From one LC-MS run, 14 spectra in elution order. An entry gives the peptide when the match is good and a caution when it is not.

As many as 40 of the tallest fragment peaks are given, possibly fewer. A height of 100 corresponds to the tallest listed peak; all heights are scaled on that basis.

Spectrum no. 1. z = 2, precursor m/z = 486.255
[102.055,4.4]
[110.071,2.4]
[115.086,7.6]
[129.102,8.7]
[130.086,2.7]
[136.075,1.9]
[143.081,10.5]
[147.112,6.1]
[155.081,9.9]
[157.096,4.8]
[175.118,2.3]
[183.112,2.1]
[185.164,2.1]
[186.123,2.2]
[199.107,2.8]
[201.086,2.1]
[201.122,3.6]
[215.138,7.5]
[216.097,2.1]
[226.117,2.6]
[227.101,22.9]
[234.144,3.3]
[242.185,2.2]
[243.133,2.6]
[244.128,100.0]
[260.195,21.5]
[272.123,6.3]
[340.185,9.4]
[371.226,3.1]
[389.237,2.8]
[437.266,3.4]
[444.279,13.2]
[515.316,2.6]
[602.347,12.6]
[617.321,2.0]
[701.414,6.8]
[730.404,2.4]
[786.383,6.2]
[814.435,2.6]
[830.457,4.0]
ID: TPVTSSSPVP (prob. 0.40); something unlisted (prob. 0.60)
Peak identities:
b2: 199.107
y2: 215.138

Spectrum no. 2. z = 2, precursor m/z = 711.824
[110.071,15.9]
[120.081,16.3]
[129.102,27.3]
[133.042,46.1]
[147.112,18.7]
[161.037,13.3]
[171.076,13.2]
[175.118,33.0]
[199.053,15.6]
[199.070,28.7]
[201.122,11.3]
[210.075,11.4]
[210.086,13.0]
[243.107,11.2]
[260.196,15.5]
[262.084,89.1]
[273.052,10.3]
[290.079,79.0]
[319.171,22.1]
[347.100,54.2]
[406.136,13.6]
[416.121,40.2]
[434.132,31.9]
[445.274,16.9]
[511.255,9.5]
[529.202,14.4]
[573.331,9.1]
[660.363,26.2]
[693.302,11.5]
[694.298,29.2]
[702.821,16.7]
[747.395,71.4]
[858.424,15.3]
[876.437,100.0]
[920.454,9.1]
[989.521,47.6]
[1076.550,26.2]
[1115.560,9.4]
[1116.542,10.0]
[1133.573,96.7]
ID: C[Carbamidomethyl]EGSIESSQNALK (prob. 0.99)
PTMs: carbamidomethylation on C1
Formula: C56H95N17O24S
Source protein: Amine oxidase (LOC116296883, A0A6P8HWT9)
Cleavage: one end was not made by the enzyme
Peak identities:
y1-H2O: 129.102
a1: 133.042
y1: 147.112
int. SI: 201.122
int. QN: 243.107
y2: 260.196
a2: 262.084
b2: 290.079
b3: 347.100
a4: 406.136
b4-H2O: 416.121
b4: 434.132
y4: 445.274
b5-H2O: 529.202
y5: 573.331
y6: 660.363
precursor-H2O++: 702.821
y7: 747.395
y8-H2O: 858.424
y8: 876.437
y9: 989.521
y10: 1076.550
y11-H2O: 1115.560
y11-NH3: 1116.542
y11: 1133.573

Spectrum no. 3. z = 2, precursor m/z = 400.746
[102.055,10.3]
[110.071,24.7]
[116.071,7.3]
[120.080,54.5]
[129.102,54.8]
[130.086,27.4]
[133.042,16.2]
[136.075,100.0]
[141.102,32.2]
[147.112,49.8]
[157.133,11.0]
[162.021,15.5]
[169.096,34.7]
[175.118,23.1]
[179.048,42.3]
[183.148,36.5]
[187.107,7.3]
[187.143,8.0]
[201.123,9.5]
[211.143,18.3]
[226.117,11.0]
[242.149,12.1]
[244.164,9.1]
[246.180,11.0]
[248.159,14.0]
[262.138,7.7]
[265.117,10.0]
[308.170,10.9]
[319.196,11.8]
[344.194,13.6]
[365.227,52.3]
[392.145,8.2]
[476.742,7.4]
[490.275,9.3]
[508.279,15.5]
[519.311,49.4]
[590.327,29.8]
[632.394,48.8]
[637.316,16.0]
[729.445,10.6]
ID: APLSLATK (prob. 0.99)
PTMs: none
Formula: C36H65N9O11
Source protein: Protein LONG AFTER FAR-RED 3-like (LOC116297822, A0A6P8I2F3)
Cleavage: one end was not made by the enzyme
Peak identities:
y1-H2O: 129.102
y1-NH3: 130.086
a2: 141.102
y1: 147.112
b2: 169.096
y2: 248.159
y3: 319.196
y7++: 365.227
y5: 519.311
y6: 632.394
y7: 729.445

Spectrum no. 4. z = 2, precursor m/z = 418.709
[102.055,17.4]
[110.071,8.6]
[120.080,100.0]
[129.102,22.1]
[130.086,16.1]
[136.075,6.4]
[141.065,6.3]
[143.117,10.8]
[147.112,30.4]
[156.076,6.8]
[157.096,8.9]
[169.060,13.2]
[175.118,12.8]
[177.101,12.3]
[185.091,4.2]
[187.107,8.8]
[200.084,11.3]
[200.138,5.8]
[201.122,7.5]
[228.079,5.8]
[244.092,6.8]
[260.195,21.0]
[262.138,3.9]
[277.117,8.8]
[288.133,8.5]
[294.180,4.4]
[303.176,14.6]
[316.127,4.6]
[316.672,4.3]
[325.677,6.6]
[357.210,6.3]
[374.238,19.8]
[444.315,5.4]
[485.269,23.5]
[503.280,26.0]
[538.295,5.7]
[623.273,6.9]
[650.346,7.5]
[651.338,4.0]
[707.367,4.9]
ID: EGFENLK (prob. 0.99)
PTMs: none
Formula: C37H57N9O13
Source protein: Lethal(2) giant larvae protein homolog 1-like isoform X1 (LOC116296285, A0A6P8I5D4)
Cleavage: one end was not made by the enzyme
Peak identities:
a1: 102.055
imm(F): 120.080
y1-H2O: 129.102
y1-NH3: 130.086
y1: 147.112
b2-H2O: 169.060
int. EN: 244.092
y2: 260.195
int. FE: 277.117
b3-H2O: 316.127
y5-H2O++: 316.672
y5++: 325.677
y3-NH3: 357.210
y3: 374.238
y4-H2O: 485.269
y4: 503.280
y5: 650.346
y6: 707.367

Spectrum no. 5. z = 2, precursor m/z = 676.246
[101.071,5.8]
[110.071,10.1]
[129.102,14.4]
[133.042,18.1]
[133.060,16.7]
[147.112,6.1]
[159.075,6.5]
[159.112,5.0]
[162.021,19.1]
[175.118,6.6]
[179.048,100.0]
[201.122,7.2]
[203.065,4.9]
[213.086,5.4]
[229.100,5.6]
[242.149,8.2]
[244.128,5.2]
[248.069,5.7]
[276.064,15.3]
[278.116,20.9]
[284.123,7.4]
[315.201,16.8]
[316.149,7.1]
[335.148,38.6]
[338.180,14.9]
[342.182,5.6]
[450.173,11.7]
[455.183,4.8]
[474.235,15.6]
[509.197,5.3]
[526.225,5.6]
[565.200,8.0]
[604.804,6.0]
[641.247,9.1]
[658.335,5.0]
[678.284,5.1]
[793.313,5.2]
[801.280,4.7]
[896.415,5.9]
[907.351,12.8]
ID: DC[Carbamidomethyl]PDAGNADASVC[Carbamidomethyl] (prob. 0.90)
PTMs: carbamidomethylation on C2 and carbamidomethylation on C13
Formula: C50H78N16O24S2
Source protein: Cellular nucleic acid-binding protein-like (LOC116305876, A0A6P8IX35)
Cleavage: one end was not made by the enzyme
Peak identities:
imm(C(cam)): 133.042
y1: 179.048
a2: 248.069
b2: 276.064
y2: 278.116
int. PDA: 284.123
int. PDAGN: 455.183
int. PDAGNA: 526.225
y8: 793.313
b8: 801.280

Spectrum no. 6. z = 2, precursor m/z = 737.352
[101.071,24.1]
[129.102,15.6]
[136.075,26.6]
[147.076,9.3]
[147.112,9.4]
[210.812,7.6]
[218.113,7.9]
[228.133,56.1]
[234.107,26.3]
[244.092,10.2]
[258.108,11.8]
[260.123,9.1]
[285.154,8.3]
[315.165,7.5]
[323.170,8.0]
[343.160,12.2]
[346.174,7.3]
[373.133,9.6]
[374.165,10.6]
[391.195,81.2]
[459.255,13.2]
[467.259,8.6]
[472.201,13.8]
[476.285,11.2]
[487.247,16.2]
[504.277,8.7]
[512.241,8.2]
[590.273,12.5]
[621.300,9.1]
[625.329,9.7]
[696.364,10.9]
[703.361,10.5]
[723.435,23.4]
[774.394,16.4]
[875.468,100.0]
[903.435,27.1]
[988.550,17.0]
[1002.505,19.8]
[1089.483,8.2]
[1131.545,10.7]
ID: VDQEVEALEQEGK (prob. 0.99)
PTMs: none
Formula: C61H100N16O26
Source protein: Deoxyuridine 5'-triphosphate nucleotidohydrolase (LOC116296262, A0A6P8HUM0)
Cleavage: one end was not made by the enzyme
Peak identities:
imm(Q): 101.071
y1-H2O: 129.102
y1: 147.112
a3: 315.165
b3: 343.160
int. DQE: 373.133
b4: 472.201
y5: 590.273
y11-H2O++: 621.300
y6: 703.361
y7: 774.394
y8: 903.435
y9: 1002.505
y10: 1131.545

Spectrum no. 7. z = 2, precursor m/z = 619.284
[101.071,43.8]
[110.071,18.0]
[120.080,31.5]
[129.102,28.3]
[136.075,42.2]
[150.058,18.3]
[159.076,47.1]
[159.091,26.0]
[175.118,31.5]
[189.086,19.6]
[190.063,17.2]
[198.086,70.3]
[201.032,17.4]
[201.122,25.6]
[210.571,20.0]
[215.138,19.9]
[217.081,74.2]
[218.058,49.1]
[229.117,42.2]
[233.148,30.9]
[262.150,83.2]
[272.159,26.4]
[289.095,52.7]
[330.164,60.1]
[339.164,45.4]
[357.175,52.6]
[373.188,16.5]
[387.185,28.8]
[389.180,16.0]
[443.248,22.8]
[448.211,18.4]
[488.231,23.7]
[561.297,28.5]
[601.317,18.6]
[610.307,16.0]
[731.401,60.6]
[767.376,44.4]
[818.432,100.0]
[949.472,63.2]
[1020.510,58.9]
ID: GC[Carbamidomethyl]AMSGLIADSR (prob. 0.99)
PTMs: carbamidomethylation on C2
Formula: C48H84N16O18S2
Source protein: Proteasome subunit alpha type (LOC116305451, A0A6P8IZM9)
Cleavage: one end was not made by the enzyme
Peak identities:
y1: 175.118
a2: 190.063
b2: 218.058
y2: 262.150
b3: 289.095
int. IADS: 387.185
y4: 448.211
y5: 561.297
y7: 731.401
y8: 818.432
y9: 949.472
y10: 1020.510

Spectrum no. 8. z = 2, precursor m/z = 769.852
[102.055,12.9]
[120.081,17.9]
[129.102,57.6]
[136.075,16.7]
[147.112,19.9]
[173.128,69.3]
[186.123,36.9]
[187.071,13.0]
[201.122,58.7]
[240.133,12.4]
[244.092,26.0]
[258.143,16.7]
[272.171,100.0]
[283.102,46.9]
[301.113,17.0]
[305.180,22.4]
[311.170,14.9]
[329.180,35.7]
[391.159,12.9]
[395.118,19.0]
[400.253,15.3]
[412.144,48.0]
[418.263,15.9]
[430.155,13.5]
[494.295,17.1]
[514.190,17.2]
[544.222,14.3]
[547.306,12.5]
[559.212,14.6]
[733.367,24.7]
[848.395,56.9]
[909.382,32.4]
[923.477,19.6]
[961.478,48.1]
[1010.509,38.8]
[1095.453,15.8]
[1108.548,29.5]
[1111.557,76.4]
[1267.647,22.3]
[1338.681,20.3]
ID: VGVTSWGYAC[Carbamidomethyl]ADPR (prob. 0.50); something unlisted (prob. 0.50)
Peak identities:
a2: 129.102
imm(Y): 136.075
y2: 272.171
y8: 909.382
y9: 1095.453

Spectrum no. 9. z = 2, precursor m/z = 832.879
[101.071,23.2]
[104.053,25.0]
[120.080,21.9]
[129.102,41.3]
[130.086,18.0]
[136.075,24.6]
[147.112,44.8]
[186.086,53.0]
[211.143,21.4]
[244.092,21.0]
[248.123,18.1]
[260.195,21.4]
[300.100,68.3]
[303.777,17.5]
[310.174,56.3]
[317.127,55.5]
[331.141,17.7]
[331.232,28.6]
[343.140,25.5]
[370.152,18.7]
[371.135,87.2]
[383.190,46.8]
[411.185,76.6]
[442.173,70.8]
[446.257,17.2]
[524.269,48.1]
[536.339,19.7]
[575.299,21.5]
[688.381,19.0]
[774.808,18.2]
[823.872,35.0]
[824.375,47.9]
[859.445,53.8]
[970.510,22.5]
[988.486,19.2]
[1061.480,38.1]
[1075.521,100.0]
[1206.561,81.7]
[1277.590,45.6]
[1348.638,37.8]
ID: QGMAAMSEGNLEDAIK (prob. 0.99)
PTMs: none
Formula: C67H113N19O26S2
Source protein: Hsc70-interacting protein-like isoform X1 (LOC116288312, A0A6P8H644)
Cleavage: one end was not made by the enzyme
Peak identities:
a1: 101.071
imm(M): 104.053
y1-H2O: 129.102
y1-NH3: 130.086
y1: 147.112
b2: 186.086
y2: 260.195
b3-NH3: 300.100
b3: 317.127
int. GMAA: 331.141
y3: 331.232
b4-H2O: 370.152
b4-NH3: 371.135
b5-NH3: 442.173
y4: 446.257
y5: 575.299
y6: 688.381
precursor-H2O++: 823.872
precursor-NH3++: 824.375
y8: 859.445
y9: 988.486
y10: 1075.521
y11: 1206.561
y12: 1277.590
y13: 1348.638

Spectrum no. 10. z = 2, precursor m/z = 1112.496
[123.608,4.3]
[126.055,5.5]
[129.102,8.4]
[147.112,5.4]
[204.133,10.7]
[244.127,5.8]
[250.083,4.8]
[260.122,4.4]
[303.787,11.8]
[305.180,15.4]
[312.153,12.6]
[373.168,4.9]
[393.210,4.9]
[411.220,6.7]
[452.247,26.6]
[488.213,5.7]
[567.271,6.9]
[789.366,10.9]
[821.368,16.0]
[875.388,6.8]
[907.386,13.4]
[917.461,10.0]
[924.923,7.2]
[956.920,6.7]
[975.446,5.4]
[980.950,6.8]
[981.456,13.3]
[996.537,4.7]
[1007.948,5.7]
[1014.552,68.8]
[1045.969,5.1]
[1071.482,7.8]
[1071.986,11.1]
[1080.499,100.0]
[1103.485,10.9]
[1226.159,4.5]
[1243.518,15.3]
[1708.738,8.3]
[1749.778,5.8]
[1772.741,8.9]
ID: Q[Ammonia-loss]VTVGDC[Carbamidomethyl]NTERP[Oxidation]GMIDFTGK (prob. 0.25); Q[Ammonia-loss]VTVGDC[Carbamidomethyl]NTERPGM[Oxidation]IDFTGK (prob. 0.10); something unlisted (prob. 0.65)
The doubt is over which residue is modified.
Peak identities (top candidate):
y1-H2O: 129.102
y1: 147.112
y2: 204.133
y3: 305.180
b3: 312.153
int. TVGD: 373.168
b4-H2O: 393.210
b4: 411.220
y4: 452.247
y5: 567.271
y14++: 821.368
y16++: 907.386
y17++: 956.920
y9: 981.456
precursor-H2O++: 1103.485
b11: 1243.518
b16: 1772.741

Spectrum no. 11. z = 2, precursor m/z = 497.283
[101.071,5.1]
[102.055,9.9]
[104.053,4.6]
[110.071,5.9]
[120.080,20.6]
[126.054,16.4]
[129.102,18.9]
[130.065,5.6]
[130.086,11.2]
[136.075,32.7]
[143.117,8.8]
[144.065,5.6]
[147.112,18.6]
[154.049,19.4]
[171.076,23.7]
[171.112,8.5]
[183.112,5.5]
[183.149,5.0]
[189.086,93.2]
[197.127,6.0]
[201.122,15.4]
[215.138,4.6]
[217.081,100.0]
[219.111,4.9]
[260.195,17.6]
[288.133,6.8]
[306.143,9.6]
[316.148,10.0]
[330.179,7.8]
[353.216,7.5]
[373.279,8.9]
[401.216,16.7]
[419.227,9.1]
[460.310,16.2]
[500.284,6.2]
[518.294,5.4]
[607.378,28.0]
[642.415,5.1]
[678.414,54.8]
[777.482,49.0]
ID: SEVAFSLLK (prob. 0.99)
PTMs: none
Formula: C46H76N10O14
Source protein: chitinase (LOC116307000, A0A6P8J0J2)
Cleavage: one end was not made by the enzyme
Peak identities:
imm(E): 102.055
imm(F): 120.080
y1-H2O: 129.102
y1-NH3: 130.086
int. VA-CO: 143.117
y1: 147.112
int. VA: 171.112
int. SL-H2O: 183.112
a2: 189.086
int. SL: 201.122
b2: 217.081
int. AF: 219.111
y2: 260.195
int. AFS-H2O: 288.133
int. AFS: 306.143
b3: 316.148
y3: 373.279
int. AFSL: 419.227
y4: 460.310
y5: 607.378
y6: 678.414
y7: 777.482

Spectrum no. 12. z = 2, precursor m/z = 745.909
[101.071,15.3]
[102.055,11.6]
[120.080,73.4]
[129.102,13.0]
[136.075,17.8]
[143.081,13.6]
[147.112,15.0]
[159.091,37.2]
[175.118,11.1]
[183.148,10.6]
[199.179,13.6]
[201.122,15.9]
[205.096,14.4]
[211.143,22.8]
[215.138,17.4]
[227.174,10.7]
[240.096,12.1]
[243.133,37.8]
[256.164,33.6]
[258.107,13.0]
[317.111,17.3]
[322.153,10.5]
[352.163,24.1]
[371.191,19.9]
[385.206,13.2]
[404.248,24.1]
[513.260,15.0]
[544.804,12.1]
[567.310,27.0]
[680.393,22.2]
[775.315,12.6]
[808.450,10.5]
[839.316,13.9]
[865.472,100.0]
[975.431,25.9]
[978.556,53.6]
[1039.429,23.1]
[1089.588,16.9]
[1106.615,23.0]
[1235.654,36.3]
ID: AAIEQLGQLYGTVK (prob. 0.99)
PTMs: none
Formula: C67H111N17O21
Source protein: Uncharacterized protein LOC116290565 (LOC116290565, A0A6P8HLJ6)
Cleavage: one end was not made by the enzyme
Peak identities:
imm(Q): 101.071
imm(E): 102.055
y1-H2O: 129.102
imm(Y): 136.075
b2: 143.081
y1: 147.112
int. TV: 201.122
int. IE-CO: 215.138
int. EQ-H2O: 240.096
int. IE: 243.133
b3: 256.164
int. EQ: 258.107
int. IEQ: 371.191
b4: 385.206
y4: 404.248
b5: 513.260
y10-H2O++: 544.804
y5: 567.310
y6: 680.393
y7: 808.450
y8: 865.472
y9: 978.556
y10-NH3: 1089.588
y10: 1106.615
y11: 1235.654

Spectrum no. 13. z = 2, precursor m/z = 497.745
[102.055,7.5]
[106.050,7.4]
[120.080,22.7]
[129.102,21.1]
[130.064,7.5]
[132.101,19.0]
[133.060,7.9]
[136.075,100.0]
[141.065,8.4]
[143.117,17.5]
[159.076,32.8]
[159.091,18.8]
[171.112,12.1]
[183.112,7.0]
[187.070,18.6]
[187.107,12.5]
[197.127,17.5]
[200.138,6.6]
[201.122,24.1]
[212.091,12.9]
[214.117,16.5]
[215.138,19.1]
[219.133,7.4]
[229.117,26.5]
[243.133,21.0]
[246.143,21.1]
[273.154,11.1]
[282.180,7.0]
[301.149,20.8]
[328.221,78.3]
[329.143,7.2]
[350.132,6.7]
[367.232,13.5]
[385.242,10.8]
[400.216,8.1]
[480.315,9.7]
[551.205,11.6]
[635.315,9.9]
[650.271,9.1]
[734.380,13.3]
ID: DAYSGGVVNL (prob. 0.99)
PTMs: none
Formula: C43H67N11O16
Source protein: Proteasome subunit beta (LOC116296427, A0A6P8HV76)
Cleavage: one end was not made by the enzyme
Peak identities:
y1: 132.101
imm(Y): 136.075
a2: 159.076
b2: 187.070
int. GGV: 214.117
y2-NH3: 229.117
y2: 246.143
int. SGGV: 301.149
b3: 350.132
b6: 551.205
b7: 650.271

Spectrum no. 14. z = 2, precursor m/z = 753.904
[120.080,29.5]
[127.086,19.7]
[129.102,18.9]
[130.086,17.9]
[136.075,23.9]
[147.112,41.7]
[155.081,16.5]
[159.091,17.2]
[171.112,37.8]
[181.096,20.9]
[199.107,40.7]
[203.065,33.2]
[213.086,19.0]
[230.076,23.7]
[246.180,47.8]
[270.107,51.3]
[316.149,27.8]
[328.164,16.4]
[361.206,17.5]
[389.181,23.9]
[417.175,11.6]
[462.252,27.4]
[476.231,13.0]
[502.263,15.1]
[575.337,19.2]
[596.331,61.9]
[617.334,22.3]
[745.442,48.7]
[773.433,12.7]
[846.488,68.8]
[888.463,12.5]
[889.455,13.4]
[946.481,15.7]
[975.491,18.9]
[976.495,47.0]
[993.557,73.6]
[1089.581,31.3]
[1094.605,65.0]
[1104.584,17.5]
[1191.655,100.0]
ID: SDLPTFTGLITDVK (prob. 0.99)
PTMs: none
Formula: C68H111N15O23
Source protein: Neutral and basic amino acid transport protein rBAT-like (LOC116304662, A0A6P8ITS1)
Cleavage: one end was not made by the enzyme
Peak identities:
imm(F): 120.080
y1-H2O: 129.102
y1-NH3: 130.086
y1: 147.112
int. GL: 171.112
int. PT-H2O: 181.096
int. PT: 199.107
b2: 203.065
y2: 246.180
b3: 316.149
y3: 361.206
y4: 462.252
y5: 575.337
y11++: 596.331
y7: 745.442
y8: 846.488
y9: 993.557
y10: 1094.605
y11: 1191.655

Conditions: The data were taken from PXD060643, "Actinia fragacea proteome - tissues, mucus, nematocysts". The analysed material came from Actinia fragacea. Experimental condition: extract: SDT buffer protein extract, trypsin digest. Protease for the digest: trypsin. Mass spectrometer: Q Exactive HF. Fragmentation method: HCD.